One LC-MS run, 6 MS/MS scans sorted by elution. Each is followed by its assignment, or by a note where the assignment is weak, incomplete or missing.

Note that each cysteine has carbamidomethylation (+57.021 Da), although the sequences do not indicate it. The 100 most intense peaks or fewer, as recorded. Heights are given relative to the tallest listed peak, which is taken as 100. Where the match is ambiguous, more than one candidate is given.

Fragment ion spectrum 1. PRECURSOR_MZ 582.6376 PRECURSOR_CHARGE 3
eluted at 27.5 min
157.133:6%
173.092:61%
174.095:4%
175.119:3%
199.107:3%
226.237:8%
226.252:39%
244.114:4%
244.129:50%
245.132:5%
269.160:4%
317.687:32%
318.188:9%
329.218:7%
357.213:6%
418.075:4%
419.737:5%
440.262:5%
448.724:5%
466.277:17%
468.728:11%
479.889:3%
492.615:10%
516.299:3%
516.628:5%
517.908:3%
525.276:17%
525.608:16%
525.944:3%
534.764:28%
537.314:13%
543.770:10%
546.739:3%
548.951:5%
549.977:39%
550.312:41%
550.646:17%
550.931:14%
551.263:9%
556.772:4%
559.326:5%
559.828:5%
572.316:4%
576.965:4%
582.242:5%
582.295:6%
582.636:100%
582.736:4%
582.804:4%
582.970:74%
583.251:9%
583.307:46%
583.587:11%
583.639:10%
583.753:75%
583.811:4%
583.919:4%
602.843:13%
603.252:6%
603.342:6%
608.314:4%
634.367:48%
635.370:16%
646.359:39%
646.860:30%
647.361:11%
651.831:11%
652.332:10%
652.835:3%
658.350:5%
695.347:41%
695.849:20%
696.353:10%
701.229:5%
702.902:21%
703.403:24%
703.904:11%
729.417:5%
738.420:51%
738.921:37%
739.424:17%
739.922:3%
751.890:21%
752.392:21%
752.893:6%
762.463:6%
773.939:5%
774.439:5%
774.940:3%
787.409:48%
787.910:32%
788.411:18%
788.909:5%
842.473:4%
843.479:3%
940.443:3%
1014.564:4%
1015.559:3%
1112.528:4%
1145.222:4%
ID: TAALSSS(+79.97)ASKKPPPAPR 65%; alternatively TAALSSSAS(+79.97)KKPPPAPR 35%
The site of the modification is ambiguous.
Matched peaks for the first candidate: 175.119 y1 +R, 440.262 y4 +PAP, 537.314 y5 +P, 269.160 y5²⁺, 634.367 y6 +P, 317.687 y6²⁺, 762.463 y7 +K, 608.314 y11²⁺, 651.831 y12²⁺ +S, 695.347 y13²⁺ +S, 751.890 y14²⁺ +L, 787.409 y15²⁺ +A, 525.276 y15³⁺, 548.951 y16³⁺ +A, 173.092 b2 +TA, 244.129 b3 +A, 357.213 b4 +L, 1112.528 b11, 556.772 b11²⁺, 516.299 y10-NH3²⁺, 559.326 y11-H3PO4²⁺, 602.843 y12-H3PO4²⁺, 646.359 y13-H3PO4²⁺, 702.902 y14-H3PO4²⁺, 738.420 y15-H3PO4²⁺, 773.939 y16-H3PO4²⁺, 1014.564 b11-H3PO4, 329.218 a4, 549.977 p-H3PO4³⁺, 576.965 p-NH3³⁺, 582.636 p³⁺, 174.095 b2+i, 245.132 b3+i, 318.188 y6²⁺+i, 525.608 y15³⁺+i, 525.944 y15³⁺+2i, 550.312 p-H3PO4³⁺+i, 550.646 p-H3PO4³⁺+2i, 559.828 y11-H3PO4²⁺+i, 582.970 p³⁺+i, 583.307 p³⁺+2i, 583.639 p³⁺+3i, 603.342 y12-H3PO4²⁺+i, 635.370 y6+i, 646.860 y13-H3PO4²⁺+i, 647.361 y13-H3PO4²⁺+2i, 652.332 y12²⁺+i, 652.835 y12²⁺+2i, 695.849 y13²⁺+i, 696.353 y13²⁺+2i, 703.403 y14-H3PO4²⁺+i, 703.904 y14-H3PO4²⁺+2i, 738.921 y15-H3PO4²⁺+i, 739.424 y15-H3PO4²⁺+2i, 739.922 y15-H3PO4²⁺+3i, 752.392 y14²⁺+i, 752.893 y14²⁺+2i, 774.439 y16-H3PO4²⁺+i, 774.940 y16-H3PO4²⁺+2i, 787.910 y15²⁺+i, 788.411 y15²⁺+2i, 788.909 y15²⁺+3i, 1015.559 b11-H3PO4+i

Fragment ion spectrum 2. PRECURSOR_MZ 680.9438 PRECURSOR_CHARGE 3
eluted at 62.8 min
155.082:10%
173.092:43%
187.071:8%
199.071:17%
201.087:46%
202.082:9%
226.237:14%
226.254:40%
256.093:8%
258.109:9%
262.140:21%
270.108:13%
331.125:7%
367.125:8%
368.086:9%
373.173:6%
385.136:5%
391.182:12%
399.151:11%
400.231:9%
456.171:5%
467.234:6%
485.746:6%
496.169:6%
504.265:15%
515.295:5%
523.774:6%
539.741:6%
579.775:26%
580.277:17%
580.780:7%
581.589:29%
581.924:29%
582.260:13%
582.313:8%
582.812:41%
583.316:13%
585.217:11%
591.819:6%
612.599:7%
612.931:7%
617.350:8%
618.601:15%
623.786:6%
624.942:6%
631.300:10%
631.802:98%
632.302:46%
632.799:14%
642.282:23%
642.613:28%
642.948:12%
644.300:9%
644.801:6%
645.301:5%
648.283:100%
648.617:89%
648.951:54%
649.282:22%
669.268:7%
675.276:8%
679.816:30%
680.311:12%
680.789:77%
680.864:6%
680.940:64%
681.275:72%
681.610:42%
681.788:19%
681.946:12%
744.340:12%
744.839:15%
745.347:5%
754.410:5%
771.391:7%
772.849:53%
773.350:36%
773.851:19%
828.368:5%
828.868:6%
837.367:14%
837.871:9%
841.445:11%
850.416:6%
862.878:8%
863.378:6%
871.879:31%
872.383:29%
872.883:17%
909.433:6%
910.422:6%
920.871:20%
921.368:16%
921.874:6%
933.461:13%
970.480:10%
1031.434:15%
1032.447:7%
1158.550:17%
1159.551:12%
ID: AES(+79.97)EGEAEGMESHLIEDK 99%
Matched peaks: 262.140 y2 +DK, 391.182 y3 +E, 504.265 y4 +I, 617.350 y5 +L, 754.410 y6 +H, 841.445 y7 +S, 970.480 y8 +E, 485.746 y8²⁺, 1158.550 y10 +GM, 579.775 y10²⁺, 644.300 y11²⁺ +E, 744.340 y13²⁺ +EA, 772.849 y14²⁺ +G, 837.367 y15²⁺ +E, 920.871 y16²⁺ +S(+79.97), 201.087 b2 +AE, 368.086 b3 +S(+79.97), 373.173 y3-H2O, 828.368 y15-H2O²⁺, 871.879 y16-H3PO4²⁺, 270.108 b3-H3PO4, 399.151 b4-H3PO4, 456.171 b5-H3PO4, 585.217 b6-H3PO4, 173.092 a2, 648.283 p-H3PO4³⁺, 680.940 p³⁺, 187.071 int(EG), 258.109 int(GEA), 580.277 y10²⁺+i, 580.780 y10²⁺+2i, 644.801 y11²⁺+i, 645.301 y11²⁺+2i, 648.617 p-H3PO4³⁺+i, 648.951 p-H3PO4³⁺+2i, 649.282 p-H3PO4³⁺+3i, 681.275 p³⁺+i, 681.610 p³⁺+2i, 681.946 p³⁺+3i, 744.839 y13²⁺+i, 745.347 y13²⁺+2i, 773.350 y14²⁺+i, 773.851 y14²⁺+2i, 828.868 y15-H2O²⁺+i, 837.871 y15²⁺+i, 872.383 y16-H3PO4²⁺+i, 872.883 y16-H3PO4²⁺+2i, 921.368 y16²⁺+i, 921.874 y16²⁺+2i, 1159.551 y10+i

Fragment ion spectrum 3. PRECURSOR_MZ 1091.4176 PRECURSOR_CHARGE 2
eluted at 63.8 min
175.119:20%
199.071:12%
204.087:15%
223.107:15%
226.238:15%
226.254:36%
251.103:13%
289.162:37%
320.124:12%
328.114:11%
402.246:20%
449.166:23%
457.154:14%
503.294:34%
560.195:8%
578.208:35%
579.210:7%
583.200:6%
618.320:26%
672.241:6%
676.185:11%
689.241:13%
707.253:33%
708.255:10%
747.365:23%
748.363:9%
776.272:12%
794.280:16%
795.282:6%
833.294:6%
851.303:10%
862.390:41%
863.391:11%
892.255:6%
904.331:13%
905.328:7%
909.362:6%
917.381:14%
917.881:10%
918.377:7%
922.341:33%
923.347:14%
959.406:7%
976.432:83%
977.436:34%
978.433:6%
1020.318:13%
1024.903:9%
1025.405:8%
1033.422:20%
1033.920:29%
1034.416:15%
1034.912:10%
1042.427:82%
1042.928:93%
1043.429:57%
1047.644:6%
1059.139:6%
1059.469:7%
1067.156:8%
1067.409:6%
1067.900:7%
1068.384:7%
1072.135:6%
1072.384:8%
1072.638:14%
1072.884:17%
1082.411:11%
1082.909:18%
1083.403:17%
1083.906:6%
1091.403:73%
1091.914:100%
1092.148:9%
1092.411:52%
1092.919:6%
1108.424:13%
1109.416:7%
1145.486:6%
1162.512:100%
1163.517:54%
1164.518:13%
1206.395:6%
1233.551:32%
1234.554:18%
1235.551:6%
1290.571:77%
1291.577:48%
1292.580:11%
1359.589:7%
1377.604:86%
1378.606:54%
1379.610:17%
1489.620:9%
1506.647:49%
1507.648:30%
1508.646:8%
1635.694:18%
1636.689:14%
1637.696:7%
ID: SYS(+79.97)EEESGAWNDEDTINR 99%
Matched peaks: 175.119 y1 +R, 289.162 y2 +N, 402.246 y3 +I, 503.294 y4 +T, 618.320 y5 +D, 747.365 y6 +E, 862.390 y7 +D, 976.432 y8 +N, 1162.512 y9 +W, 1233.551 y10 +A, 1290.571 y11 +G, 1377.604 y12 +S, 1506.647 y13 +E, 1635.694 y14 +E, 251.103 b2 +SY, 676.185 b5 +S(+79.97)EE, 892.255 b7 +ES, 1020.318 b9 +GA, 1206.395 b10 +W, 959.406 y8-NH3, 1145.486 y9-NH3, 1359.589 y12-H2O, 1489.620 y13-NH3, 917.381 y16-H3PO4²⁺, 320.124 b3-H3PO4, 449.166 b4-H3PO4, 578.208 b5-H3PO4, 707.253 b6-H3PO4, 794.280 b7-H3PO4, 851.303 b8-H3PO4, 922.341 b9-H3PO4, 1108.424 b10-H3PO4, 223.107 a2, 1042.427 p-H3PO4²⁺, 1082.411 p-H2O²⁺, 1082.909 p-NH3²⁺, 579.210 b5-H3PO4+i, 708.255 b6-H3PO4+i, 748.363 y6+i, 795.282 b7-H3PO4+i, 863.391 y7+i, 917.881 y16-H3PO4²⁺+i, 918.377 y16-H3PO4²⁺+2i, 923.347 b9-H3PO4+i, 977.436 y8+i, 978.433 y8+2i, 1042.928 p-H3PO4²⁺+i, 1043.429 p-H3PO4²⁺+2i, 1083.403 p-NH3²⁺+i, 1083.906 p-NH3²⁺+2i, 1163.517 y9+i, 1164.518 y9+2i, 1234.554 y10+i, 1235.551 y10+2i, 1291.577 y11+i, 1292.580 y11+2i, 1378.606 y12+i, 1379.610 y12+2i, 1507.648 y13+i, 1508.646 y13+2i, 1636.689 y14+i, 1637.696 y14+2i

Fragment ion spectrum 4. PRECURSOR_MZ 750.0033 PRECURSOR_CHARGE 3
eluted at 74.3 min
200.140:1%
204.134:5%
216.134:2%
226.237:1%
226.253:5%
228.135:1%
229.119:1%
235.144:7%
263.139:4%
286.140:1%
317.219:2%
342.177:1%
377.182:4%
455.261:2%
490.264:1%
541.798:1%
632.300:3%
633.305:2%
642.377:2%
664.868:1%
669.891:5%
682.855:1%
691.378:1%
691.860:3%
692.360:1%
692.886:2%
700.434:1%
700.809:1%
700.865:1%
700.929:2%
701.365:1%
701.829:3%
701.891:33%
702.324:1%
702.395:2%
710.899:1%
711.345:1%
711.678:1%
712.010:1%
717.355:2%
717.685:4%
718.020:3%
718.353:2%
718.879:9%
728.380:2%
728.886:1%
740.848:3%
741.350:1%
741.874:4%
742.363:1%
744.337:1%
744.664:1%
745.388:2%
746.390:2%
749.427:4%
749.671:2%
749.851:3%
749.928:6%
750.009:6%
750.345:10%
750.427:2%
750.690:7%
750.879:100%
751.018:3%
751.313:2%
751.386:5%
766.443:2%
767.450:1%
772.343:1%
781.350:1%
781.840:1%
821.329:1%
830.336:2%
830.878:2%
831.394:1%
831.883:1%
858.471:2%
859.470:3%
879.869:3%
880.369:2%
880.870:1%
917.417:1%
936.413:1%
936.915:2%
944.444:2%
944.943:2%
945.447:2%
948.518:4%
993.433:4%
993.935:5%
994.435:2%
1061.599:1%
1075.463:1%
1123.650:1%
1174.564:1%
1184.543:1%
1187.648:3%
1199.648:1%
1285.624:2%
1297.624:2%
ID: VYNLVEEEGSLES(+79.97)DDDKVK 75%; alternatively VYNLVEEEGS(+79.97)LESDDDKVK 20%
The site of the modification is ambiguous.
Matched peaks for the first candidate: 830.336 y14²⁺, 879.869 y15²⁺ +V, 936.413 y16²⁺ +L, 993.433 y17²⁺ +N, 263.139 b2 +VY, 377.182 b3 +N, 490.264 b4 +L, 917.417 y8-H3PO4, 1174.564 y11-H3PO4, 781.350 y14-H3PO4²⁺, 821.329 y14-H2O²⁺, 830.878 y15-H3PO4²⁺, 944.444 y17-H3PO4²⁺, 235.144 a2, 880.369 y15²⁺+i, 880.870 y15²⁺+2i, 936.915 y16²⁺+i, 944.943 y17-H3PO4²⁺+i, 945.447 y17-H3PO4²⁺+2i, 993.935 y17²⁺+i, 994.435 y17²⁺+2i

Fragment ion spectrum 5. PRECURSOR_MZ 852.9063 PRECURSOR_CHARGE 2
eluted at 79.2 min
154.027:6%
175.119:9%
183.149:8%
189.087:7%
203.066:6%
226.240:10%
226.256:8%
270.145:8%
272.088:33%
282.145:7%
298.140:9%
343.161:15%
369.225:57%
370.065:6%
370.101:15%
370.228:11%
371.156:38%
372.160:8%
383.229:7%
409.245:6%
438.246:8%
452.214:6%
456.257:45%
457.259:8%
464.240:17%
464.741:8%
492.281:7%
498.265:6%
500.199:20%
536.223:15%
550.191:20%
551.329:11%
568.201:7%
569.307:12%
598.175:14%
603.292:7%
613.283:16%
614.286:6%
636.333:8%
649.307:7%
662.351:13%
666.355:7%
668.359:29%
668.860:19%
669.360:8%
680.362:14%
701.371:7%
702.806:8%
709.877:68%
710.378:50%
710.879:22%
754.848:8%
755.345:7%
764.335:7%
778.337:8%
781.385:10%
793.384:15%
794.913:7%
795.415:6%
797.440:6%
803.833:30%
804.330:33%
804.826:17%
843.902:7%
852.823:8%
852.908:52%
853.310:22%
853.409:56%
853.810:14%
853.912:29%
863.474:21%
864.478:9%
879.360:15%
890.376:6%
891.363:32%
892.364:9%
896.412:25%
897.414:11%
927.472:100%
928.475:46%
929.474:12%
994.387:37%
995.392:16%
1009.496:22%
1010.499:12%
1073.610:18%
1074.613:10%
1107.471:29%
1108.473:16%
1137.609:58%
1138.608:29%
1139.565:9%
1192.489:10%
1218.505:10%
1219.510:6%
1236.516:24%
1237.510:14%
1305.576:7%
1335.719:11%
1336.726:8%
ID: STT(+79.97)PTPIPNLM(+15.99)PPSR 98%
Matched peaks: 175.119 y1 +R, 456.257 y4 +PPS, 603.292 y5 +M(+15.99), 927.472 y8 +PNL, 464.240 y8²⁺, 1137.609 y10 +PI, 569.307 y10²⁺, 1335.719 y12 +PT, 668.359 y12²⁺, 189.087 b2 +ST, 370.101 b3 +T(+79.97), 568.201 b5 +PT, 778.337 b7 +PI, 438.246 y4-H2O, 863.474 y8-CH4SO, 1073.610 y10-CH4SO, 709.877 y13-H3PO4²⁺, 550.191 b5-H2O, 680.362 b7-H3PO4, 843.902 p-H2O²⁺, 852.908 p²⁺, 282.145 int(PPS), 409.245 int(PTPI), 457.259 y4+i, 464.741 y8²⁺+i, 668.860 y12²⁺+i, 669.360 y12²⁺+2i, 710.378 y13-H3PO4²⁺+i, 710.879 y13-H3PO4²⁺+2i, 853.409 p²⁺+i, 853.912 p²⁺+2i, 864.478 y8-CH4SO+i, 928.475 y8+i, 929.474 y8+2i, 1074.613 y10-CH4SO+i, 1138.608 y10+i, 1336.726 y12+i

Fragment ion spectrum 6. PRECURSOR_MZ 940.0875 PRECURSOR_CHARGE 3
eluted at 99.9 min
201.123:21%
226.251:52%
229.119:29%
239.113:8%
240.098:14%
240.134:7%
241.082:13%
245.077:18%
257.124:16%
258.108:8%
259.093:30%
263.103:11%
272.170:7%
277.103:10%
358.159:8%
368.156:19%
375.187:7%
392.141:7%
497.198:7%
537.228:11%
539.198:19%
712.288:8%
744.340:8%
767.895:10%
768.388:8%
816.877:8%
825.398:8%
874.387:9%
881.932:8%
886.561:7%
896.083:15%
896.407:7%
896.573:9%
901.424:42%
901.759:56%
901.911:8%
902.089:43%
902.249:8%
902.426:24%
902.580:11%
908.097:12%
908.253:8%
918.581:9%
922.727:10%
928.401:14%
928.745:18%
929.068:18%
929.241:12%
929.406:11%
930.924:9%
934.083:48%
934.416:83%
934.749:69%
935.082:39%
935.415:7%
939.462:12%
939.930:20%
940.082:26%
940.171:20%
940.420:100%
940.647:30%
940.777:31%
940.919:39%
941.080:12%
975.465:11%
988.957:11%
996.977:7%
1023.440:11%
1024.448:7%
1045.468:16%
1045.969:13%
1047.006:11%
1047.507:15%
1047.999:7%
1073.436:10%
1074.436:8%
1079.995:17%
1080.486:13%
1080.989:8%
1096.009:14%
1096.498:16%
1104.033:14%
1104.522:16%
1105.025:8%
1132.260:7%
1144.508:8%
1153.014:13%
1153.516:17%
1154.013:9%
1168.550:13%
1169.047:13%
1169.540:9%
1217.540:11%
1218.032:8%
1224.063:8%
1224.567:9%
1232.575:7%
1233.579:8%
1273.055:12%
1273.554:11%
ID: QQQENTNDLDSFFSSISRPNS(+79.97)APR 25%; alternatively QQQENTNDLDS(+79.97)FFSSISRPNSAPR 20%; alternatively QQQENTNDLDSFFS(+79.97)SISRPNSAPR 15%; alternatively QQQENTNDLDSFFSS(+79.97)ISRPNSAPR 15%
The site of the modification is ambiguous.
Matched peaks for the first candidate: 272.170 y2 +PR, 816.877 y14²⁺, 874.387 y15²⁺ +D, 930.924 y16²⁺ +L, 1045.468 y18²⁺ +ND, 1153.014 y20²⁺ +NT, 1217.540 y21²⁺ +E, 257.124 b2 +QQ, 767.895 y14-H3PO4²⁺, 825.398 y15-H3PO4²⁺, 1047.006 y19-H3PO4²⁺, 1104.033 y20-H3PO4²⁺, 1144.508 y20-NH3²⁺, 1168.550 y21-H3PO4²⁺, 1232.575 y22-H3PO4²⁺, 1273.055 y22-NH3²⁺, 239.113 b2-H2O, 240.098 b2-NH3, 368.156 b3-NH3, 497.198 b4-NH3, 712.288 b6-NH3, 934.083 p-H2O³⁺, 940.082 p³⁺, 375.187 int(SSIS), 934.416 p-H2O³⁺+i, 934.749 p-H2O³⁺+2i, 935.082 p-H2O³⁺+3i, 1045.969 y18²⁺+i, 1047.507 y19-H3PO4²⁺+i, 1153.516 y20²⁺+i, 1154.013 y20²⁺+2i, 1169.047 y21-H3PO4²⁺+i, 1169.540 y21-H3PO4²⁺+2i, 1218.032 y21²⁺+i, 1273.554 y22-NH3²⁺+i

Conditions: The sample was obtained from Arabidopsis thaliana. Recorded for this sample: strain: Col-0; genotype: wild type; material: root; treatment: abscisic acid (ABA); dose: 50 µM; time: 0 min; extract: phosphopeptide enrichment (HAMMOC). Cleaved with trypsin. Precursors were fragmented using HCD; instrument: Q Exactive.